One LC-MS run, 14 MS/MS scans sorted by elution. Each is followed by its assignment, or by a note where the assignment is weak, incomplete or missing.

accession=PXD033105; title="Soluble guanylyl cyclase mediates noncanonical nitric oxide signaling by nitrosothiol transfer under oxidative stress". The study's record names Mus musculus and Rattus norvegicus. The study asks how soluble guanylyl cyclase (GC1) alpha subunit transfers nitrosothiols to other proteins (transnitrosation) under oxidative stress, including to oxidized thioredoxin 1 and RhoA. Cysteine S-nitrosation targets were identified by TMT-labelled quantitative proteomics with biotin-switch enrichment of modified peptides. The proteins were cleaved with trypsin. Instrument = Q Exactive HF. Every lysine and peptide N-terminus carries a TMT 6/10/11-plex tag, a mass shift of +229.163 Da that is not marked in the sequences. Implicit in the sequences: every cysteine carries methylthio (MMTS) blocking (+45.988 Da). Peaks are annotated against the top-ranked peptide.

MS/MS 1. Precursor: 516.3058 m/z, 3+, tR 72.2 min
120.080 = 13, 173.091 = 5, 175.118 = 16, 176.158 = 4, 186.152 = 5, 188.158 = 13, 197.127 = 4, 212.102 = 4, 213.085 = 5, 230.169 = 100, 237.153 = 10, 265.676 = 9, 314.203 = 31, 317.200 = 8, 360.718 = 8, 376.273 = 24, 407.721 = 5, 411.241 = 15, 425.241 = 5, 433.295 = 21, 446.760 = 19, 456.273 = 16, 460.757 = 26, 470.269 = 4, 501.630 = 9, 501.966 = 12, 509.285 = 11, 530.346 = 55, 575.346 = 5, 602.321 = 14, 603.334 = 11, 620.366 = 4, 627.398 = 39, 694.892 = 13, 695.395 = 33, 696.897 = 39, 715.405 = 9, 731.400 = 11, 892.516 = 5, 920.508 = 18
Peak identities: y1 376.273 | y2 433.295 | y3 530.346 | y3++ 265.676 | y4 627.398 | y4++ 314.203 | b1 317.200 | b2++ 237.153 | b3 620.366 | b5++ 425.241 | b6 920.508 | b6++ 460.757 | b7++ 509.285 | b2-NH3 456.273 | b3-NH3 603.334 | b4-NH3 731.400 | a6 892.516 | int. TA 173.091 | imm. F 120.080 | whole tag 230.169
Potential peptides: {"SRFQTAPPGK": "near certain"}

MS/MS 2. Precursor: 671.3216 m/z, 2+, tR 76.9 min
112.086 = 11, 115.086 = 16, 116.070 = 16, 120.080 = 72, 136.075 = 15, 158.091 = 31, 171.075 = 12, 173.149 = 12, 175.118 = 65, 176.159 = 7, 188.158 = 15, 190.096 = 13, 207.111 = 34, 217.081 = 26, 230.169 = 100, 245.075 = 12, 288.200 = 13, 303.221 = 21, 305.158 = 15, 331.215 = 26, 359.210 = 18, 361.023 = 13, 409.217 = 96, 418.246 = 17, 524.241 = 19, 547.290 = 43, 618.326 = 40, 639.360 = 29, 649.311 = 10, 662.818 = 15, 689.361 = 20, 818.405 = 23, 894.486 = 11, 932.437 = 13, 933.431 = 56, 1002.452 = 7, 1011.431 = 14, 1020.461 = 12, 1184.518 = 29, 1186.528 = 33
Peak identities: y1 175.118 | y3 409.217 | y4 524.241 | y9 1011.431 | b1 331.215 | b2 418.246 | b3 547.290 | b4 618.326 | b5 689.361 | b6 818.405 | b7 933.431 | b8 1020.461 | y1-NH3 158.091 | y2-NH3 305.158 | b8-H2O 1002.452 | a1 303.221 | int. SE 217.081 | int. ED 245.075 | imm. R-NH3 112.086 | imm. F 120.080 | whole tag 230.169
Potential peptides: {"TSEAAEDSFR": "near certain"}

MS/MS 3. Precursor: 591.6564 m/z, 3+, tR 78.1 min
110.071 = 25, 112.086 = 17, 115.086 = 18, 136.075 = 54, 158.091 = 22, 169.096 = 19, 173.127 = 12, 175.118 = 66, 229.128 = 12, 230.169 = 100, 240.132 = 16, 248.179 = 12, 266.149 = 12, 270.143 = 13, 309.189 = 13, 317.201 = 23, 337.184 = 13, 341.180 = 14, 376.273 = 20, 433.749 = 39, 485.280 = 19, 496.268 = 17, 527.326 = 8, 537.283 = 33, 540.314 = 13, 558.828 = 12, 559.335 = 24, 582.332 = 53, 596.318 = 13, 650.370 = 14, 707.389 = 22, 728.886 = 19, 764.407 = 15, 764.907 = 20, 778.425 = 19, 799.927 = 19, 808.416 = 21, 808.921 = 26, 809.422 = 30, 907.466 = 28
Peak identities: y1 175.118 | y5 485.280 | y6 582.332 | y8++ 433.749 | b1 317.201 | b3 537.283 | b4 650.370 | b5 707.389 | b6 778.425 | b7 907.466 | b9++ 596.318 | b12++ 728.886 | b13++ 764.407 | b14++ 799.927 | y1-NH3 158.091 | y2-NH3 229.128 | int. PA 169.096 | int. PAA 240.132 | int. PPA 266.149 | int. PPAA 337.184 | imm. R-NH3 112.086 | imm. Y 136.075 | whole tag 230.169 | b13++ isotope 764.907
Potential peptides: {"SYGLGAEQRPPAAAR": "near certain"}

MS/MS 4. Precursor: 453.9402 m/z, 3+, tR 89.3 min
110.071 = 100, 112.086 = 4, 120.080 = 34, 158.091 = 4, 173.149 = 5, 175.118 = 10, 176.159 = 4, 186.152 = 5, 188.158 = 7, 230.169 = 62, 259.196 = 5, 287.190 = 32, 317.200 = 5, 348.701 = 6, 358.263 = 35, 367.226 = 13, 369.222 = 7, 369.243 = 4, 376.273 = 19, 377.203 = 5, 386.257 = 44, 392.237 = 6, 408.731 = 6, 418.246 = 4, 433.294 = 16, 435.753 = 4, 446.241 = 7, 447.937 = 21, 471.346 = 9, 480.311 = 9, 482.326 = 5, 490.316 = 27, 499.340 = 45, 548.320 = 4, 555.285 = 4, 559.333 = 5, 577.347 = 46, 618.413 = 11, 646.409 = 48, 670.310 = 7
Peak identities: y1 376.273 | y2 433.294 | y3 490.316 | y4 577.347 | b1 287.190 | b2 386.257 | b3 499.340 | b4 646.409 | b5++ 392.237 | b6++ 435.753 | y4-H2O 559.333 | y5-H2O++ 348.701 | a1 259.196 | a2 358.263 | a3 471.346 | a4 618.413 | prec-H2O+++ 447.937 | imm. H 110.071 | imm. F 120.080 | whole tag 230.169
Potential peptides: {"GVLFHSGGK": "near certain"}

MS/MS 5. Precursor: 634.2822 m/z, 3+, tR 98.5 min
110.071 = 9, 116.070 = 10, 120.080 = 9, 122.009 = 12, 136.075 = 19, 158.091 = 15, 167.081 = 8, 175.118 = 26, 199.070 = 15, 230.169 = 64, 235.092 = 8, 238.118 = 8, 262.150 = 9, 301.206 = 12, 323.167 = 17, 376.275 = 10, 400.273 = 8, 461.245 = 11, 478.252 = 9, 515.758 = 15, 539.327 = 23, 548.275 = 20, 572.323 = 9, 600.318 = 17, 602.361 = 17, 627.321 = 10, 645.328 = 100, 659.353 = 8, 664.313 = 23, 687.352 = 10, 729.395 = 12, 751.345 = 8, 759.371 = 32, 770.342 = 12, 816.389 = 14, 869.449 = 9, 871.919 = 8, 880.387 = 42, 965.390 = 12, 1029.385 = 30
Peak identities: y1 175.118 | y2 262.150 | y4 461.245 | y5 548.275 | y6 645.328 | y6++ 323.167 | y7 759.371 | b2 478.252 | b4 664.313 | b5 751.345 | b6 880.387 | b7 1029.385 | y1-NH3 158.091 | y6-H2O 627.321 | b4-CH4SO 600.318 | b5-CH4SO 687.352 | b6-CH4SO 816.389 | b7-CH4SO 965.390 | whole tag 230.169
Potential peptides: {"M[Oxidation]TGESECLNPSAQSR": "near certain"}

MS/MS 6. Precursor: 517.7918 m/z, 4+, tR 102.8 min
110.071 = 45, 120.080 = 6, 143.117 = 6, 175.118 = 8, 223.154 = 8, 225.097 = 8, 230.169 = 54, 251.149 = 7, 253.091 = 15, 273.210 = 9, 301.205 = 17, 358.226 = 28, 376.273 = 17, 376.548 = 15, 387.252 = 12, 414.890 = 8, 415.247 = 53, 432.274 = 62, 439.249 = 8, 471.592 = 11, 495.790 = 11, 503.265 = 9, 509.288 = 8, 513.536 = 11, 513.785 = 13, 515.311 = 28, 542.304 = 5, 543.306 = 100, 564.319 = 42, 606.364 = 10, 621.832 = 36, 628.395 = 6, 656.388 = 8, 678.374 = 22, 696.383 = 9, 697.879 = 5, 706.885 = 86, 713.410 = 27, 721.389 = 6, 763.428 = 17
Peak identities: y1 376.273 | y3 606.364 | y4 721.389 | y5++ 439.249 | y6++ 495.790 | y7++ 564.319 | y7+++ 376.548 | y8++ 621.832 | y8+++ 414.890 | y9++ 678.374 | y10++ 706.885 | y10+++ 471.592 | y11++ 763.428 | y11+++ 509.288 | b1 301.205 | b2 358.226 | b3 415.247 | b4 543.306 | b5 656.388 | b6 713.410 | y10-H2O++ 697.879 | b6-NH3 696.383 | a1 273.210 | a3 387.252 | a4 515.311 | a5 628.395 | prec-NH3++++ 513.536 | int. HL-CO 223.154 | int. DH-CO 225.097 | int. HL 251.149 | int. DH 253.091 | imm. H 110.071 | whole tag 230.169 | prec-NH3++++ isotope 513.785
Potential peptides: {"AGGQLGLDHLRDTEK": "near certain"}

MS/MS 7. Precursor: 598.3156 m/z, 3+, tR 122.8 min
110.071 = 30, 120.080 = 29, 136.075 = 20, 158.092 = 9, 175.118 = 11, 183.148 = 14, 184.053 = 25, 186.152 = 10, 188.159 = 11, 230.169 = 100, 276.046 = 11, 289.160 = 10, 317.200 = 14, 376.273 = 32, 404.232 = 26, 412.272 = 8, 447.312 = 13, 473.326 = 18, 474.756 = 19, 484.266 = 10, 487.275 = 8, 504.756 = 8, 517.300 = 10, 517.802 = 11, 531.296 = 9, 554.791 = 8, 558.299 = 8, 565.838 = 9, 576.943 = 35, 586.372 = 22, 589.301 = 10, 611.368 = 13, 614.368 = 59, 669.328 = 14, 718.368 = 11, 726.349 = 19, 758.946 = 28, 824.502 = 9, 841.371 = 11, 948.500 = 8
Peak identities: y1 175.118 | y3 289.160 | y7 669.328 | y8 726.349 | y9 841.371 | b1 317.200 | b2 404.232 | b4 614.368 | b6 824.502 | y1-NH3 158.092 | a4 586.372 | whole tag 230.169
Potential peptides: {"SSPLPLQDGPGPEGGR": "near certain"}

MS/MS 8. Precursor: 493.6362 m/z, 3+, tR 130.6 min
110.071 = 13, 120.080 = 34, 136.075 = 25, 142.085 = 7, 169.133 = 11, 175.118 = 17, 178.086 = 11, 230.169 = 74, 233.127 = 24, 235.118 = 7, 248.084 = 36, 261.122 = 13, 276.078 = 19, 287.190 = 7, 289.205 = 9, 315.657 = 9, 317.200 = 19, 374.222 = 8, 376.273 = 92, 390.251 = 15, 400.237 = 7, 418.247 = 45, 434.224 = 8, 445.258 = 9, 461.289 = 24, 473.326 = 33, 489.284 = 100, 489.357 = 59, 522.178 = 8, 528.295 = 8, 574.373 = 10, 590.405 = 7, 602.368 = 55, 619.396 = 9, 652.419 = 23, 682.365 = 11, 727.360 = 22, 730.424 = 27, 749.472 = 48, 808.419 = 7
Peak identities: y1 376.273 | y2 489.357 | y3 652.419 | y4 749.472 | b1 317.200 | b2 418.247 | b3 489.284 | b4 602.368 | b5 730.424 | b2-H2O 400.237 | a1 289.205 | a2 390.251 | a3 461.289 | a4 574.373 | int. PY-CO 233.127 | int. PY 261.122 | imm. Y 136.075 | whole tag 230.169
Potential peptides: {"STALQPYIK": "near certain"}

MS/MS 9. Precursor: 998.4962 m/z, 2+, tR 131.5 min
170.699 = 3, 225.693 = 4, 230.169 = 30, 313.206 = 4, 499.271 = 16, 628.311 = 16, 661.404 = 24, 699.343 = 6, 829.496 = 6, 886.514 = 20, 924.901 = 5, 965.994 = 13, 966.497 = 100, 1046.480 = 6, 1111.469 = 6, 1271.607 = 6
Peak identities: y4 661.404 | y6 829.496 | y7 886.514 | b3-CH4SO 499.271 | b4-CH4SO 628.311 | b8-CH4SO 1046.480 | prec-CH4SO++ 966.497 | whole tag 230.169
Potential peptides: {"M[Oxidation]ADEAVCVGPAPTSK": "toss-up"}

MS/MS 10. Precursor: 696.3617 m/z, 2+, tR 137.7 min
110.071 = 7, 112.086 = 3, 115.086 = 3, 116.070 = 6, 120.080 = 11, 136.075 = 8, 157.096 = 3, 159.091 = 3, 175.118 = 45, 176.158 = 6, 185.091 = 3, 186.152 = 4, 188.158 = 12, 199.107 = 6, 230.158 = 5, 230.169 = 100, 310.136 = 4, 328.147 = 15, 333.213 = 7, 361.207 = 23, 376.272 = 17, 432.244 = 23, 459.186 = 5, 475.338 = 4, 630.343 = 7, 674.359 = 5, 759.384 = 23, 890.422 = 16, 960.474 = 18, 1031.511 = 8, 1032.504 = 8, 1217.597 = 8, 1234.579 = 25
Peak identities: y1 175.118 | y8 960.474 | y9 1031.511 | b1 361.207 | b2 432.244 | b4 630.343 | b5 759.384 | b6 890.422 | b9 1217.597 | a1 333.213 | int. PT 199.107 | int. PTE-H2O 310.136 | int. PTE 328.147 | int. PTEM 459.186 | imm. R-NH3 112.086 | whole tag 230.169
Potential peptides: {"MAPTEMVLDR": "likely", "MAPTEMVIDR": "long shot"}

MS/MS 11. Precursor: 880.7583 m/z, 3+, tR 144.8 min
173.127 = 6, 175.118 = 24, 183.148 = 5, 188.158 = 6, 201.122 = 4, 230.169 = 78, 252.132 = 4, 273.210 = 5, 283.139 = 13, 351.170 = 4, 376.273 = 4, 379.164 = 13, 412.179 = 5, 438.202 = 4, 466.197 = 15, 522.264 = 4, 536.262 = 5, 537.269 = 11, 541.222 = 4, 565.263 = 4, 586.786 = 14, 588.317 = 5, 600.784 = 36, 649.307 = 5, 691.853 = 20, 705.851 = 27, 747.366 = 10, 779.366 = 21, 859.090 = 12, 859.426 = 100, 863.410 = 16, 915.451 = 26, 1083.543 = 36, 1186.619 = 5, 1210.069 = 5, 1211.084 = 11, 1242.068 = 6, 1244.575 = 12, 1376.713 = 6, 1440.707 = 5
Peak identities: y1 175.118 | y8 915.451 | y10 1083.543 | y13 1440.707 | b1 379.164 | b2 466.197 | b3 565.263 | b5++ 536.262 | b6++ 600.784 | b7++ 649.307 | b8++ 705.851 | b9++ 779.366 | b11++ 863.410 | y13-CH4SO 1376.713 | a1 351.170 | a2 438.202 | a3 537.269 | prec-CH4SO+++ 859.426 | int. TV-CO 173.127 | int. TV 201.122 | int. PGQ 283.139 | int. PGQE 412.179 | int. PGQEE 541.222 | whole tag 230.169
Potential peptides: {"CSVCKEPIM[Oxidation]PAPGQEETVR": "near certain"}

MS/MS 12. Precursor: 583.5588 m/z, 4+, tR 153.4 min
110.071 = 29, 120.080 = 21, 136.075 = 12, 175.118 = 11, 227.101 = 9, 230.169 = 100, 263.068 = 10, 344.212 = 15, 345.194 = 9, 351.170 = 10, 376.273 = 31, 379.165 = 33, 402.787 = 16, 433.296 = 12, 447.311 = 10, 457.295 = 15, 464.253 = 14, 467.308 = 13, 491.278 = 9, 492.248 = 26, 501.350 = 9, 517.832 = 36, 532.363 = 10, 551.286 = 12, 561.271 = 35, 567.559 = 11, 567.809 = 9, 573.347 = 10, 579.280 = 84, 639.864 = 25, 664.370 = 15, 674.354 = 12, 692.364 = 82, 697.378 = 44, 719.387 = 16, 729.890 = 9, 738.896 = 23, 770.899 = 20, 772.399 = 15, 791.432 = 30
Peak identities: y1 376.273 | y3++ 402.787 | y4++ 467.308 | y5++ 517.832 | y7++ 639.864 | y8++ 697.378 | y9++ 770.899 | b1 379.165 | b2 492.248 | b3 579.280 | b4 692.364 | b5 791.432 | y6-H2O++ 573.347 | y9-CH4SO++ 738.896 | b3-H2O 561.271 | b4-H2O 674.354 | a1 351.170 | a2 464.253 | a3 551.286 | a4 664.370 | prec-CH4SO++++ 567.559 | int. M[Oxidation]D 263.068 | whole tag 230.169 | prec-CH4SO++++ isotope 567.809
Potential peptides: {"CLSLVM[Oxidation]DDETEAKK": "near certain"}

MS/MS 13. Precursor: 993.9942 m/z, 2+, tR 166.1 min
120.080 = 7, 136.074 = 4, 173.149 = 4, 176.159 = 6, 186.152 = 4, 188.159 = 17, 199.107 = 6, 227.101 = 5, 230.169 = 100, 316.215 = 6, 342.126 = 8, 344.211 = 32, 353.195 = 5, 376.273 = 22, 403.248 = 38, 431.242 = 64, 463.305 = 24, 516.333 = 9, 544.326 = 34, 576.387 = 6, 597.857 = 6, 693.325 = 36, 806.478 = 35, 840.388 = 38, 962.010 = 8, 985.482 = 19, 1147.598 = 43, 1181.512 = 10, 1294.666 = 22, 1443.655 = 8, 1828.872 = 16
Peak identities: y1 376.273 | y2 463.305 | y3 576.387 | y5 806.478 | y8 1147.598 | y9 1294.666 | y10 1443.655 | b1 344.211 | b2 431.242 | b3 544.326 | b4 693.325 | b5 840.388 | b8 1181.512 | a1 316.215 | a2 403.248 | a3 516.333 | prec-NH3++ 985.482 | int. PE-CO 199.107 | int. PE 227.101 | int. PED 342.126 | imm. F 120.080 | whole tag 230.169
Potential peptides: {"NSLCFPEDTEISK": "near certain"}

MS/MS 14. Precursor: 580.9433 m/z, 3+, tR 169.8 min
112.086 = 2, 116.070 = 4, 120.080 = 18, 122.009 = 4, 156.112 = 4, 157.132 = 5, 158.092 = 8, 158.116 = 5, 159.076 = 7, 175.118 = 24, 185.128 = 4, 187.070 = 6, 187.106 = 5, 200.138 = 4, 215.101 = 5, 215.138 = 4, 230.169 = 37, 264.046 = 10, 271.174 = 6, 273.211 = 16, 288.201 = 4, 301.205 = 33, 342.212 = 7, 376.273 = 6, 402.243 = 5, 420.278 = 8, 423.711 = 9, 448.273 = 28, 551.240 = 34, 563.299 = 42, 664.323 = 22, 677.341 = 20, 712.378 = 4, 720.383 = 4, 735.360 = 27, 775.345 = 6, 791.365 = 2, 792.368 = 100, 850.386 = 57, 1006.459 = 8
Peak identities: y1 175.118 | y2 288.201 | y3 402.243 | y4 551.240 | y5 664.323 | y6 735.360 | y7 850.386 | b1 301.205 | b2 448.273 | b3 563.299 | b4 677.341 | b5 792.368 | b7 1006.459 | y1-NH3 158.092 | y2-NH3 271.174 | b5-NH3 775.345 | a1 273.211 | a2 420.278 | int. AL-CO 157.132 | int. DA-CO 159.076 | int. AL 185.128 | int. DA 187.070 | int. DV-CO 187.106 | int. DV 215.101 | int. CN 264.046 | imm. R-NH3 112.086 | imm. F 120.080 | whole tag 230.169
Potential peptides: {"AFDNDVDALCNLR": "near certain"}